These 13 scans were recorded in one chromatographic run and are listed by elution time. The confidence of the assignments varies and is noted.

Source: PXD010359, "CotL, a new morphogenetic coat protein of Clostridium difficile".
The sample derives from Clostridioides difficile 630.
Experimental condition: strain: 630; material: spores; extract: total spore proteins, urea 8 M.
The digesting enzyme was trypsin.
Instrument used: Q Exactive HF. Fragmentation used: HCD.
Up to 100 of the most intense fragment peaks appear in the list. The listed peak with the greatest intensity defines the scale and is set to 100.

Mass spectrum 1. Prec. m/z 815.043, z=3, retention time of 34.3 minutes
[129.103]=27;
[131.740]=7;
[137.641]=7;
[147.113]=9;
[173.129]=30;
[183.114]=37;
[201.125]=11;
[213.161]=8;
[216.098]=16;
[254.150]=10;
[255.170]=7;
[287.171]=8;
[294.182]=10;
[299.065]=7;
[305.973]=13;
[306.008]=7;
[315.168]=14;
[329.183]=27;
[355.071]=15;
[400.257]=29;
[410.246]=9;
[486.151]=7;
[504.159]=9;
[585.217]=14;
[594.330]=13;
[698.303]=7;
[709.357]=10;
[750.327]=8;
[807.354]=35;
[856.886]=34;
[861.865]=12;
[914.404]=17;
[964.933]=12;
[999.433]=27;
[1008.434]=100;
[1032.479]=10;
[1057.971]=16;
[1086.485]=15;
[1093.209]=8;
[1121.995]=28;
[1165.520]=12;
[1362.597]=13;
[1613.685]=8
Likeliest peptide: LSAGVSTDVGGHSQDEH(+57.02)DTAQFK - 0.65; LSAGVSTDVGGHSQDE(+57.02)HDTAQFK - 0.10; another sequence or form - 0.25
Positional isomers that this scan does not fully resolve.
Observed mass: 2442.107 Da
Ion assignments, assuming the first: {"147.11": "y1", "294.18": "y2", "594.33": "y5", "709.36": "y6", "1032.48": "y8", "1362.60": "y11", "750.33": "y12++", "1613.69": "y14", "807.35": "y14++", "856.89": "y15++", "914.40": "y16++", "964.93": "y17++", "1008.43": "y18++", "1057.97": "y19++", "1086.49": "y20++", "1122.00": "y21++", "1165.52": "y22++", "201.13": "b2", "329.18": "b4", "129.10": "y1-H2O", "999.43": "y18-H2O++", "183.11": "b2-H2O", "254.15": "b3-H2O", "410.25": "b5-H2O", "173.13": "a2", "216.10": "int SQ", "315.17": "int SAGV"}

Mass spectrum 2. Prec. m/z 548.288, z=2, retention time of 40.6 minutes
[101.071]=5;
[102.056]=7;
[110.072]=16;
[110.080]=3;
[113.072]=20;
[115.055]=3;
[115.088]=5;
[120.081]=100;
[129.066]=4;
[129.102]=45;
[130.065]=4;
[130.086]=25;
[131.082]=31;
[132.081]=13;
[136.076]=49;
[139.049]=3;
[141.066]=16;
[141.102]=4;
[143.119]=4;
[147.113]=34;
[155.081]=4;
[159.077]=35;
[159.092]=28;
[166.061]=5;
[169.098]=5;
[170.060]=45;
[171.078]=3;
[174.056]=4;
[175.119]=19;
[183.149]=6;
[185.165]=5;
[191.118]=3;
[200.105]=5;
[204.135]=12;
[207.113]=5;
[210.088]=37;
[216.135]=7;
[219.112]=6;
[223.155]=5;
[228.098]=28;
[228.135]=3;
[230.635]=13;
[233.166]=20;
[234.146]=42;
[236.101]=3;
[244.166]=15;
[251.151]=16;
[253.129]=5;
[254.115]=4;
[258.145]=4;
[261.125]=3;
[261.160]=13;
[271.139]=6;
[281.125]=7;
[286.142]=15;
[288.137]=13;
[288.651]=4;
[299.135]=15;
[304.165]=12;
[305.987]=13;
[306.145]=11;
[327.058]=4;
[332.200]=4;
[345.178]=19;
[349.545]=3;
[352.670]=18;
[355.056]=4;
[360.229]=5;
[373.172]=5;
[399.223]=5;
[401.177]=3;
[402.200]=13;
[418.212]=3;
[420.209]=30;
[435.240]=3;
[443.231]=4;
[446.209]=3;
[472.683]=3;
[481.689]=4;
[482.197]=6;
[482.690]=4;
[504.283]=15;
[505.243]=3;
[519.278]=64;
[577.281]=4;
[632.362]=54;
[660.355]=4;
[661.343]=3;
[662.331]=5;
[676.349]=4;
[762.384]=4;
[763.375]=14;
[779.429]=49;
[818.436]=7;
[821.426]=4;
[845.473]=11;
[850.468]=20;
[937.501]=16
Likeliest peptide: GTSAFIVE(+57.02)SK - 0.90
Monoisotopic mass: 1094.5608 Da | Bond coverage: 8 of 9 | Observed mass: 1094.561 Da
Ion assignments: {"147.11": "y1", "234.15": "y2", "420.21": "y3", "519.28": "y4", "632.36": "y5", "779.43": "y6", "850.47": "y7", "937.50": "y8", "159.08": "b2", "129.10": "y1-H2O", "130.09": "y1-NH3", "216.14": "y2-H2O", "402.20": "y3-H2O", "141.07": "b2-H2O", "228.10": "b3-H2O", "299.14": "b4-H2O", "131.08": "a2", "191.12": "int AF-CO", "219.11": "int AF", "233.17": "int FI-CO", "258.15": "int VE(+57.02)-CO", "261.16": "int FI", "286.14": "int VE(+57.02)", "288.14": "int SAF-H2O", "306.15": "int SAF", "332.20": "int AFI", "360.23": "int FIV", "373.17": "int VE(+57.02)S", "399.22": "int IVE(+57.02)", "120.08": "imm F"}

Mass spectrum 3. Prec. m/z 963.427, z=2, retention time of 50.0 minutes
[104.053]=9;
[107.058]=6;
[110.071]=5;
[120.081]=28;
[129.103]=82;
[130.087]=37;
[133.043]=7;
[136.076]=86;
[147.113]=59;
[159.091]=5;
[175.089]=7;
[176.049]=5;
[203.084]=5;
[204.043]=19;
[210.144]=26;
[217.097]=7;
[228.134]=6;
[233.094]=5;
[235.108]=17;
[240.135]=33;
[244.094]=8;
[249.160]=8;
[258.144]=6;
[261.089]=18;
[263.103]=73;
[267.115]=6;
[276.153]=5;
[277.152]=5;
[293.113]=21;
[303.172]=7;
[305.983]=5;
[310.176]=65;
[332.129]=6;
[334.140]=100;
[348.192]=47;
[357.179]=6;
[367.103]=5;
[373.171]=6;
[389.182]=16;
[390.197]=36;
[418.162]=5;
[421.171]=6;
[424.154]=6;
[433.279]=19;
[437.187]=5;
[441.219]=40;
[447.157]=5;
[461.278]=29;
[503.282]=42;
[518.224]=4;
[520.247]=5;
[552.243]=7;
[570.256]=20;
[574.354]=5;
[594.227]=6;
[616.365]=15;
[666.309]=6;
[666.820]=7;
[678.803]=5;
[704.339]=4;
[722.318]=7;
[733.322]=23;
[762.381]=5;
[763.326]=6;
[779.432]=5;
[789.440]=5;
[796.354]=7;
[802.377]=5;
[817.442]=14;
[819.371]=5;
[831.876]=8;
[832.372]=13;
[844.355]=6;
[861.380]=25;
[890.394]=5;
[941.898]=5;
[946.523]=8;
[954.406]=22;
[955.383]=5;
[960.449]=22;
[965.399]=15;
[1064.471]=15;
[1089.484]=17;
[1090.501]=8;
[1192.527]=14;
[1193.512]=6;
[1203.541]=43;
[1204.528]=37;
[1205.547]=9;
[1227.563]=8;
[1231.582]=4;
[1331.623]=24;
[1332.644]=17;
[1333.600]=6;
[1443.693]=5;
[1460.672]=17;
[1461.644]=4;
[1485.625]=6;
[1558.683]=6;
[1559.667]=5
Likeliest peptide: FDAMEKNEVQYEMYK at M+1 - 0.99
Monoisotopic mass: 1923.8383 Da | Bond coverage: 13 of 14 | Observed mass: 1924.839 Da (M+1 peak)
Ion assignments: {"147.11": "y1", "310.18": "y2", "441.22": "y3", "570.26": "y4", "733.32": "y5", "861.38": "y6", "960.45": "y7", "1089.48": "y8", "1203.54": "y9", "1331.62": "y10", "666.31": "y10++", "1460.67": "y11", "796.35": "y12++", "831.88": "y13++", "263.10": "b2", "334.14": "b3", "594.23": "b5", "722.32": "b6", "965.40": "b8", "1064.47": "b9", "1192.53": "b10", "129.10": "y1-H2O", "130.09": "y1-NH3", "552.24": "y4-H2O", "844.36": "y6-NH3", "235.11": "a2", "954.41": "precursor-NH3++", "175.09": "int AM-CO", "203.08": "int AM", "228.13": "int VQ", "233.09": "int ME-CO", "240.14": "int EK-H2O", "244.09": "int NE", "258.14": "int EK", "261.09": "int ME", "293.11": "int YE", "332.13": "int AME", "357.18": "int EVQ", "389.18": "int MEK", "421.17": "int QYE", "424.15": "int YEM", "447.16": "int DAME", "104.05": "imm M", "120.08": "imm F", "136.08": "imm Y", "832.37": "y13++ M+1"}

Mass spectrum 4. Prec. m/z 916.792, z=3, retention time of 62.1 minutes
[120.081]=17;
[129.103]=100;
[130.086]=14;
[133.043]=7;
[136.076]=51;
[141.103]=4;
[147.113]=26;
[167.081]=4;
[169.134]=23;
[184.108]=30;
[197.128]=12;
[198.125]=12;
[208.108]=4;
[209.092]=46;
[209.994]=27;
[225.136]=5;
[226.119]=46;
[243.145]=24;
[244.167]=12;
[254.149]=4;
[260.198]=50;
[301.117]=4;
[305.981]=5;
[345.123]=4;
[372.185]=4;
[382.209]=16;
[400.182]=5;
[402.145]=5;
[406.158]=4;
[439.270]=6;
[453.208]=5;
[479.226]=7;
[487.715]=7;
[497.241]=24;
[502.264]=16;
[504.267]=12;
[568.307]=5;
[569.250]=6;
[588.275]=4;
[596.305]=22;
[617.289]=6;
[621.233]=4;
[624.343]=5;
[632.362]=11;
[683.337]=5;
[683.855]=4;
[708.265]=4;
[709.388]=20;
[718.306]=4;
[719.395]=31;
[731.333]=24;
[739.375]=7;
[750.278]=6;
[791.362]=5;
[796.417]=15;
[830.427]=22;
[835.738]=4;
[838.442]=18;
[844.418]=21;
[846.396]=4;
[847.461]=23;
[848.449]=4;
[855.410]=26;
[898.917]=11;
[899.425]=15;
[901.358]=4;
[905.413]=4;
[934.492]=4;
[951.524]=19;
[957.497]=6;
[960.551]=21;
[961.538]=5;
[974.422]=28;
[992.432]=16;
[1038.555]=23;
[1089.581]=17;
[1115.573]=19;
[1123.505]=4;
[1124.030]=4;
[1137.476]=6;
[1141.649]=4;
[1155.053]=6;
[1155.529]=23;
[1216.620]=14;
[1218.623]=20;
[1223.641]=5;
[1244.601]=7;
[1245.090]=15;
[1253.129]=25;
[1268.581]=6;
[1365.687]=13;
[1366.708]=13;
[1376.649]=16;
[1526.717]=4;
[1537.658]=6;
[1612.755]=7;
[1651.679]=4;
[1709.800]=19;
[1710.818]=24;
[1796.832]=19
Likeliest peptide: NKPVGQDVISPSC(+57.02)FEEIQSKEDLK at M+1 - 0.99
Monoisotopic mass: 2746.3484 Da | Bond coverage: 18 of 23 | Observed mass: 2747.354 Da (M+1 peak)
Ion assignments: {"147.11": "y1", "260.20": "y2", "504.27": "y4", "632.36": "y5", "719.40": "y6", "847.46": "y7", "960.55": "y8", "1089.58": "y9", "1218.62": "y10", "1365.69": "y11", "683.34": "y11++", "1612.76": "y13", "1709.80": "y14", "855.41": "y14++", "1796.83": "y15", "898.92": "y15++", "1155.05": "y20++", "1253.13": "y22++", "243.15": "b2", "439.27": "b4", "624.34": "b6", "739.38": "b7", "838.44": "b8", "951.52": "b9", "1038.56": "b10", "568.31": "b11++", "1244.60": "b22++", "129.10": "y1-H2O", "130.09": "y1-NH3", "830.43": "y7-NH3", "846.40": "y14-H2O++", "225.14": "b2-H2O", "226.12": "b2-NH3", "934.49": "b9-NH3", "169.13": "int PV-CO", "197.13": "int PV", "254.15": "int PVG", "301.12": "int GQD", "345.12": "int PSC(+57.02)", "382.21": "int PVGQ", "400.18": "int VGQD", "406.16": "int FEE", "596.31": "int PVGQDV", "621.23": "int PSC(+57.02)FE", "750.28": "int PSC(+57.02)FEE", "120.08": "imm F", "133.04": "imm C(cam)", "899.43": "y15++ M+1", "1710.82": "y14 M+1"}

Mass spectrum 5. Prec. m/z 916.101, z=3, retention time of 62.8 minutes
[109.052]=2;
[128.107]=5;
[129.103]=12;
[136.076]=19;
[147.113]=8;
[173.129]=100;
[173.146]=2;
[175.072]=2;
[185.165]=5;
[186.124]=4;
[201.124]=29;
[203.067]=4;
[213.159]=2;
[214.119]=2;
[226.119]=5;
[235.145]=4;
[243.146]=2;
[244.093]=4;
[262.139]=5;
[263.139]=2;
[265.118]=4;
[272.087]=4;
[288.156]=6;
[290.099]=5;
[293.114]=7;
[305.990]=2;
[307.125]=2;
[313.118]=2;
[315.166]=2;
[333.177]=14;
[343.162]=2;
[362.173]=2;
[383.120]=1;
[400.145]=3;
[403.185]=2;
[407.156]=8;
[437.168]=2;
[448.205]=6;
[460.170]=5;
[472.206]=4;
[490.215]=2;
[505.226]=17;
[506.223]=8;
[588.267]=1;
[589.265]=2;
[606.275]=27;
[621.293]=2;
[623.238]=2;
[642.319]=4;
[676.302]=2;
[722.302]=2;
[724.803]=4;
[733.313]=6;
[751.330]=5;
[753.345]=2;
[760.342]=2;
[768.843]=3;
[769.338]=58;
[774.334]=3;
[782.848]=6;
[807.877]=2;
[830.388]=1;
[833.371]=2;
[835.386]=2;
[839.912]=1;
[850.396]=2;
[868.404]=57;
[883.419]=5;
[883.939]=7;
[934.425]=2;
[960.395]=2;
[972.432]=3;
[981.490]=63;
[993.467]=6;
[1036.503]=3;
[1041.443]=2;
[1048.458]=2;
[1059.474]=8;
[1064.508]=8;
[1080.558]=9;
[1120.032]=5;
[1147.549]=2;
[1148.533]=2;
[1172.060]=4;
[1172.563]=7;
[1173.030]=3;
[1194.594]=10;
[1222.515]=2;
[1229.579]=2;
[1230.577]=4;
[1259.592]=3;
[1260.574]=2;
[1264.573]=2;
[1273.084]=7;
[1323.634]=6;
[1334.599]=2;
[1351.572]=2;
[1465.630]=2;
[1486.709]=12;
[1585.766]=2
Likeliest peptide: SISN(+0.98)SQGGGENKVYENVIVYTGDADK at M+1 - 0.90
Monoisotopic mass: 2744.2777 Da | Bond coverage: 19 of 25 | Observed mass: 2745.281 Da (M+1 peak)
Ion assignments: {"147.11": "y1", "262.14": "y2", "333.18": "y3", "448.21": "y4", "505.23": "y5", "606.28": "y6", "769.34": "y7", "868.40": "y8", "981.49": "y9", "1080.56": "y10", "1194.59": "y11", "1323.63": "y12", "1486.71": "y13", "1585.77": "y14", "1064.51": "y20++", "1172.06": "y22++", "1229.58": "y23++", "1273.08": "y24++", "201.12": "b2", "288.16": "b3", "403.19": "b4", "490.22": "b5", "1259.59": "b13", "833.37": "b16++", "129.10": "y1-H2O", "315.17": "y3-H2O", "588.27": "y6-H2O", "751.33": "y7-H2O", "850.40": "y8-H2O", "1120.03": "y21-NH3++", "1264.57": "y24-NH3++", "472.21": "b5-H2O", "621.29": "b13-H2O++", "173.13": "a2", "175.07": "int SN(+0.98)-CO", "185.17": "int VI-CO", "186.12": "int NV-CO", "203.07": "int SN(+0.98)", "213.16": "int VI", "214.12": "int NV", "235.15": "int VY-CO", "243.15": "int NK", "244.09": "int EN", "263.14": "int VY", "265.12": "int YT", "272.09": "int SN(+0.98)S-H2O", "290.10": "int SN(+0.98)S", "293.11": "int YE", "343.16": "int ENV", "407.16": "int YEN", "437.17": "int YTGD", "506.22": "int VYEN", "136.08": "imm Y", "589.27": "y6-H2O M+1", "1172.56": "y22++ M+1"}

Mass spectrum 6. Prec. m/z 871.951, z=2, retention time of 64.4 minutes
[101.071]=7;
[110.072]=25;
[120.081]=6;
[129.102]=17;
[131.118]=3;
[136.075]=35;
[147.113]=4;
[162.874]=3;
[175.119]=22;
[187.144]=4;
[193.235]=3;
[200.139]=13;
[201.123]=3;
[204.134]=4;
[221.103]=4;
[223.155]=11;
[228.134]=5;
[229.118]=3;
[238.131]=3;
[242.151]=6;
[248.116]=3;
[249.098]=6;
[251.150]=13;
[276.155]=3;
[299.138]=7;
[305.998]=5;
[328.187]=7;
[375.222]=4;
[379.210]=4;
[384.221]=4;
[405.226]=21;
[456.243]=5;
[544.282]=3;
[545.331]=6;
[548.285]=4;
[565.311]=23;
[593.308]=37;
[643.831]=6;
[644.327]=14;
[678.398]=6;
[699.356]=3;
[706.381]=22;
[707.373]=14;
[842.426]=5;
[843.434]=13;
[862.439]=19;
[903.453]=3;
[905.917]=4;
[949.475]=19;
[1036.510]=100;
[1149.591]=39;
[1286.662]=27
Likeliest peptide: VDIQHISSGVSVDMVR at M+1 - 0.99
Monoisotopic mass: 1740.8829 Da | Bond coverage: 8 of 15 | Observed mass: 1741.887 Da (M+1 peak)
Ion assignments: {"175.12": "y1", "405.23": "y3", "862.44": "y8", "949.48": "y9", "1036.51": "y10", "1149.59": "y11", "1286.66": "y12", "643.83": "y12++", "328.19": "b3", "456.24": "b4", "593.31": "b5", "706.38": "b6", "699.36": "y13-NH3++", "565.31": "a5", "678.40": "a6", "201.12": "int IS", "223.16": "int HI-CO", "229.12": "int DI", "242.15": "int IQ", "251.15": "int HI", "379.21": "int IQH", "101.07": "imm Q", "110.07": "imm H", "644.33": "y12++ M+1"}

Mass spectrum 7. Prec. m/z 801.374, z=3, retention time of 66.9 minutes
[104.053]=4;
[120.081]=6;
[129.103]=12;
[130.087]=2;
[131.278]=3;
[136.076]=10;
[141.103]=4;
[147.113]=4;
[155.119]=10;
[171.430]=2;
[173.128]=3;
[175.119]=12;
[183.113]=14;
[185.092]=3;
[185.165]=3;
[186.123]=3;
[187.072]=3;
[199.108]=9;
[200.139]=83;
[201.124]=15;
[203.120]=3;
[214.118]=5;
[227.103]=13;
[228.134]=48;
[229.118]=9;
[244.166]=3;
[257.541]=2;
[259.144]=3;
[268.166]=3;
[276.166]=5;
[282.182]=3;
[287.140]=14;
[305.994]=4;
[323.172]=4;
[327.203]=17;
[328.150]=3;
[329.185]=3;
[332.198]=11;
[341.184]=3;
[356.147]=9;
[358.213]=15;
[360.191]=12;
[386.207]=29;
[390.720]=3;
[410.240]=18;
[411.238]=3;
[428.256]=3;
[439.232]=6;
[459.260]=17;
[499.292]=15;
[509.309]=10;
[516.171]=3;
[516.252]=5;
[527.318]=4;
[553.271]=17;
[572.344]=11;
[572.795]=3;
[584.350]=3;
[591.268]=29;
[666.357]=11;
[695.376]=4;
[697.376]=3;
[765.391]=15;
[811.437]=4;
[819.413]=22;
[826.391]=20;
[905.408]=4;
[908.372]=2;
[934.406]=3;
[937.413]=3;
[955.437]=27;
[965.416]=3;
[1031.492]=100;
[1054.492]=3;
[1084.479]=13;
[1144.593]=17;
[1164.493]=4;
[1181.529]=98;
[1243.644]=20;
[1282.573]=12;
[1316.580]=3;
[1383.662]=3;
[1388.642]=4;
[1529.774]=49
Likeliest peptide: NIVTVGEMSSTTPEEC(+57.02)INYTR at M+1 - 0.99
Monoisotopic mass: 2400.0937 Da | Bond coverage: 15 of 20 | Observed mass: 2401.100 Da (M+1 peak)
Ion assignments: {"175.12": "y1", "276.17": "y2", "439.23": "y3", "553.27": "y4", "666.36": "y5", "826.39": "y6", "955.44": "y7", "1084.48": "y8", "1181.53": "y9", "591.27": "y9++", "1282.57": "y10", "228.13": "b2", "327.20": "b3", "428.26": "b4", "527.32": "b5", "584.35": "b6", "259.14": "y2-NH3", "937.41": "y7-H2O", "1164.49": "y9-NH3", "410.24": "b4-H2O", "509.31": "b5-H2O", "695.38": "b7-H2O", "200.14": "a2", "173.13": "int VT-CO", "183.11": "int VT-H2O", "187.07": "int GE", "199.11": "int TP", "201.12": "int VT", "227.10": "int PE", "328.15": "int TPE", "356.15": "int PEE", "104.05": "imm M", "136.08": "imm Y"}

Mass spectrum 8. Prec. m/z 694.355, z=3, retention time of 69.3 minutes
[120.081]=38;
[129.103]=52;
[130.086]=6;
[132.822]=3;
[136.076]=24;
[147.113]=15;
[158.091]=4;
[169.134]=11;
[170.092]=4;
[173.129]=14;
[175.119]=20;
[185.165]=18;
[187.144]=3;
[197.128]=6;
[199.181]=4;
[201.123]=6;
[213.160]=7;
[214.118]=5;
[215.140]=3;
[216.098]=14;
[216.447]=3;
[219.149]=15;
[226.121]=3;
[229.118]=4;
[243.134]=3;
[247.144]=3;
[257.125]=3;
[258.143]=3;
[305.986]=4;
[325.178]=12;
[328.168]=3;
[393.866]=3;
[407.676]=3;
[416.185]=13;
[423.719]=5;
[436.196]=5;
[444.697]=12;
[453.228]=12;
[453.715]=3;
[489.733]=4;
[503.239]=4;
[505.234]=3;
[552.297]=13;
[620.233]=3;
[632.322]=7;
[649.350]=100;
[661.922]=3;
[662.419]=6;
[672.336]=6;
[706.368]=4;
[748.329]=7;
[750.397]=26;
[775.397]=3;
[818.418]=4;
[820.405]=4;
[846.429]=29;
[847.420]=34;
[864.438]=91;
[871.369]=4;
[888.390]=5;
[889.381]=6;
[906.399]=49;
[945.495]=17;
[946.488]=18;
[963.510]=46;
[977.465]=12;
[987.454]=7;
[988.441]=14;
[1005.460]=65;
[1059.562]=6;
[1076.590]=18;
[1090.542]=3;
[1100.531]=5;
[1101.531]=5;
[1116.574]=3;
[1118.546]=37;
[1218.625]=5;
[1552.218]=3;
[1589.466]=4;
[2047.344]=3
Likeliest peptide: KTYD(-18.01)SGNTGVLVNTPVMFR - 0.65; KTYDS(-18.01)GNTGVLVNTPVMFR - 0.15; KT(-18.01)YDSGNTGVLVNTPVMFR - 0.10; another sequence or form - 0.10
Positional isomers that this scan does not fully resolve.
Observed mass: 2080.043 Da
Ion assignments, assuming the first: {"175.12": "y1", "453.23": "y3", "552.30": "y4", "649.35": "y5", "325.18": "y5++", "750.40": "y6", "864.44": "y7", "963.51": "y8", "1076.59": "y9", "748.33": "b7", "906.40": "b9", "1005.46": "b10", "503.24": "b10++", "1118.55": "b11", "158.09": "y1-NH3", "436.20": "y3-NH3", "632.32": "y5-NH3", "846.43": "y7-H2O", "847.42": "y7-NH3", "423.72": "y7-H2O++", "945.50": "y8-H2O", "946.49": "y8-NH3", "1059.56": "y9-NH3", "416.19": "b8-H2O++", "888.39": "b9-H2O", "889.38": "b9-NH3", "444.70": "b9-H2O++", "987.45": "b10-H2O", "988.44": "b10-NH3", "1100.53": "b11-H2O", "1101.53": "b11-NH3", "977.47": "a10", "169.13": "int PV-CO", "185.17": "int VL-CO", "197.13": "int PV", "213.16": "int VL", "214.12": "int VN", "216.10": "int NT", "258.14": "int TGV", "328.17": "int PVM", "120.08": "imm F", "136.08": "imm Y"}

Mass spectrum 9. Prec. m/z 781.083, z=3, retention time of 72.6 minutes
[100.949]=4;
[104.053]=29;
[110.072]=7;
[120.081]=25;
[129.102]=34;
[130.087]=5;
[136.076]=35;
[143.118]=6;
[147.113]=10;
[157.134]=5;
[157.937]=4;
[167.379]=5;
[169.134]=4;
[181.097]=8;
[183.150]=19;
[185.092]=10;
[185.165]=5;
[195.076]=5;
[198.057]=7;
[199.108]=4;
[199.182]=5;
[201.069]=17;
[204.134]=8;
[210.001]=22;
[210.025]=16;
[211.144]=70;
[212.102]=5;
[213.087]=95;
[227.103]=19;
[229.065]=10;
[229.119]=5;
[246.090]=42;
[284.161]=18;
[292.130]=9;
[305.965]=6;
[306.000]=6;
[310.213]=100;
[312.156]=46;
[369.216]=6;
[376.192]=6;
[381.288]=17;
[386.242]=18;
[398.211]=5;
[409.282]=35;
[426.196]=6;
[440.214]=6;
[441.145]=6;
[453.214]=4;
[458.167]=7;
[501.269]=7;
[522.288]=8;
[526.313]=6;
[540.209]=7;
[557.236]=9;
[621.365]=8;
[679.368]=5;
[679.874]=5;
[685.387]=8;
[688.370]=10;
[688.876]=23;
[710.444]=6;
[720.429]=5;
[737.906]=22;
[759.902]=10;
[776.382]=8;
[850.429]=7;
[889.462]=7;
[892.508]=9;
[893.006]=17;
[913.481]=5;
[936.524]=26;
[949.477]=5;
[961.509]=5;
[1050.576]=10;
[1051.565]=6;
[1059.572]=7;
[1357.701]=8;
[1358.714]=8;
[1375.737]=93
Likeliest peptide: MNPDVPLVVPEVNPEAIKNHK at M+1 - 0.99
Monoisotopic mass: 2339.2308 Da | Bond coverage: 11 of 20 | Observed mass: 2340.227 Da (M+1 peak)
Ion assignments: {"147.11": "y1", "398.21": "y3", "526.31": "y4", "710.44": "y6", "936.52": "y8", "1050.58": "y9", "1375.74": "y12", "688.37": "y12++", "737.91": "y13++", "892.51": "y16++", "246.09": "b2", "458.17": "b4", "557.24": "b5", "129.10": "y1-H2O", "130.09": "y1-NH3", "1357.70": "y12-H2O", "1358.71": "y12-NH3", "679.37": "y12-H2O++", "229.07": "b2-NH3", "441.15": "b4-NH3", "540.21": "b5-NH3", "310.21": "int VPL", "312.16": "int PDV", "409.28": "int VPLV", "426.20": "int NPDV", "440.21": "int PEVN", "621.37": "int PDVPLV", "104.05": "imm M", "110.07": "imm H", "679.87": "y12-H2O++ M+1", "688.88": "y12++ M+1", "893.01": "y16++ M+1"}

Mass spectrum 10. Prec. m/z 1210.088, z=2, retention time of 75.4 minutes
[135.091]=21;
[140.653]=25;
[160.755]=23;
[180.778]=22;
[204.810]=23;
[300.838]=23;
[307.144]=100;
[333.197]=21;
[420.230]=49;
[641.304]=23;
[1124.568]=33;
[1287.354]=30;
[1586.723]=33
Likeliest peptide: KTNVNYISGFPDEEAYAVIC(+57.02)K at M+1 - 0.60; another sequence or form - 0.40
Observed mass: 2418.161 Da (M+1 peak)
Ion assignments: {"307.14": "y2", "420.23": "y3", "1124.57": "b10"}

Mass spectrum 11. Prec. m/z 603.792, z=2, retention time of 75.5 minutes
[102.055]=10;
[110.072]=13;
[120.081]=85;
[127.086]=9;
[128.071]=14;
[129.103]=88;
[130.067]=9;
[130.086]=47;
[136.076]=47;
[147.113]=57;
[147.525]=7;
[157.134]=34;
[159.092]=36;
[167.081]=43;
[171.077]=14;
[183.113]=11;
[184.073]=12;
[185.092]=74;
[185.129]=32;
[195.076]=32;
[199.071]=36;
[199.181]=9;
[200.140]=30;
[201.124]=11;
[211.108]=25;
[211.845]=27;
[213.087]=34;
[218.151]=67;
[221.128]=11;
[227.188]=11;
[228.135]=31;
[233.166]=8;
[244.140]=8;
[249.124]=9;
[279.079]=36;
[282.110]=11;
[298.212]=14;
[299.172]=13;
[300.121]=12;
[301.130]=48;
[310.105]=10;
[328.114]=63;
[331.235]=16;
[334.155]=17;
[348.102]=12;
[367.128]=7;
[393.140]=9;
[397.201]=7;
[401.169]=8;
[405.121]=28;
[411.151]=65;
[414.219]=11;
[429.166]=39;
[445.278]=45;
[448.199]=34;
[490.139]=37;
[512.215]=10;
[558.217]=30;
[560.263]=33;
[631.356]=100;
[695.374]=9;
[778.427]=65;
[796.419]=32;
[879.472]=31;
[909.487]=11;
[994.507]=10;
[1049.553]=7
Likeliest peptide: (+26.02)-EGDTFWNIAK - 0.90
Monoisotopic mass: 1205.5717 Da | Bond coverage: 8 of 9 | Observed mass: 1205.569 Da
Ion assignments: {"147.11": "y1", "218.15": "y2", "331.24": "y3", "445.28": "y4", "631.36": "y5", "778.43": "y6", "879.47": "y7", "994.51": "y8", "213.09": "b2", "328.11": "b3", "429.17": "b4", "129.10": "y1-H2O", "130.09": "y1-NH3", "200.14": "y2-H2O", "201.12": "y2-NH3", "195.08": "b2-H2O", "310.11": "b3-H2O", "411.15": "b4-H2O", "558.22": "b5-H2O", "128.07": "a1", "185.09": "a2", "300.12": "a3", "401.17": "a4", "157.13": "int IA-CO", "185.13": "int IA", "221.13": "int TF-CO", "228.14": "int NI", "249.12": "int TF", "299.17": "int NIA", "301.13": "int WN", "334.16": "int FW", "448.20": "int FWN", "102.06": "imm E", "120.08": "imm F", "159.09": "imm W"}

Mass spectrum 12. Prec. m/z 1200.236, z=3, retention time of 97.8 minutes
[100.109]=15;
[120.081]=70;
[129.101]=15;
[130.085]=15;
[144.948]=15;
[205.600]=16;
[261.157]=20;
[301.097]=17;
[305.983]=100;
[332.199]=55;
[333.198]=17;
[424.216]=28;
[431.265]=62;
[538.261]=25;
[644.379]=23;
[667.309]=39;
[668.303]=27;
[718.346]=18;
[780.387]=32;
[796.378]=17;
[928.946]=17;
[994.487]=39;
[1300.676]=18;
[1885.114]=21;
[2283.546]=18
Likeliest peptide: ALFVVNPNNPASIAM(+15.99)DETSC(+57.02)NN(+0.98)LIDVIENYNK at M+2 - 0.25; ALFVVNPN(+0.98)NPASIAM(+15.99)DETSC(+57.02)NNLIDVIENYNK at M+2 - 0.20; ALFVVNPNNPASIAM(+15.99)DETSC(+57.02)N(+0.98)NLIDVIENYNK at M+2 - 0.20; ALFVVNPNN(+0.98)PASIAM(+15.99)DETSC(+57.02)NNLIDVIENYNK at M+2 - 0.15; another sequence or form - 0.20
Observed mass: 3597.686 Da (M+2 peak)
Ion assignments, assuming the first: {"261.16": "y2", "424.22": "y3", "538.26": "y4", "667.31": "y5", "780.39": "y6", "994.49": "y8", "332.20": "b3", "431.27": "b4", "644.38": "b6", "129.10": "y1-H2O", "130.09": "y1-NH3", "796.38": "y13-H2O++", "120.08": "imm F"}

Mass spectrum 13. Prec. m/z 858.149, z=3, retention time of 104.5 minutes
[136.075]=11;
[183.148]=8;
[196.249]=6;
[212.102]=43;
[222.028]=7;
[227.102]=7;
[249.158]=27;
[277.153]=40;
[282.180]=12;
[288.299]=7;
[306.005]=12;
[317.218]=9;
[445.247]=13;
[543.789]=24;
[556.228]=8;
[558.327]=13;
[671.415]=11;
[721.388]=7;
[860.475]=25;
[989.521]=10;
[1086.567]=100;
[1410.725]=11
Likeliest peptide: YLIPLAYIITPNIPEAEEITGIK at M+1 - 0.90
Monoisotopic mass: 2570.4247 Da | Bond coverage: 7 of 22 | Observed mass: 2571.425 Da (M+1 peak)
Ion assignments: {"317.22": "y3", "860.48": "y8", "989.52": "y9", "1086.57": "y10", "543.79": "y10++", "1410.73": "y13", "277.15": "b2", "671.42": "b6", "249.16": "a2", "212.10": "int PN", "227.10": "int PE", "282.18": "int PLA", "445.25": "int PLAY", "556.23": "int PEAEE", "558.33": "int PLAYI", "136.08": "imm Y"}